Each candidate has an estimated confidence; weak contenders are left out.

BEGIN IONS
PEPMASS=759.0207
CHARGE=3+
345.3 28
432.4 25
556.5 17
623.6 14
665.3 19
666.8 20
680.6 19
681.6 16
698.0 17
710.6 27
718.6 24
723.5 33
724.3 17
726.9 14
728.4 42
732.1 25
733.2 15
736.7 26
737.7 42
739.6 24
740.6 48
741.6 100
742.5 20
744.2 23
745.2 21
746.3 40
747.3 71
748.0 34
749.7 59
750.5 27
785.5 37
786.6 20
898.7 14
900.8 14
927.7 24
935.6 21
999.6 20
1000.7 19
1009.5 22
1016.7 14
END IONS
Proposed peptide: EEYTGRPANEETINDPTNPK
Assignment confidence: 90%
Other possibilities: nothing close
Molecular formula: C95H147N27O38
Monoisotopic mass: 2274.0400 Da
Error: +0.1 ppm
Bond coverage: 7 of 19
Measured neutral mass: 2274.040 Da
Stretches of unproven order: T4-E11, N14-D15, P16-N18, P19-K20
Peak assignments: 556.5 (y5) | 680.6 (b12-H2O++) | 746.3 (b13++) | 785.5 (y7) | 786.6 (y7 M+1) | 898.7 (y8) | 927.7 (y17++) | 999.6 (y9) | 1009.5 (y18++) | 1016.7 (b18++)

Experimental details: Origin (species): Selaginella moellendorffii. The digesting enzyme was trypsin. Recorded on Orbitrap Fusion Lumos. The fragment scans are low resolution (about ±0.5 m/z).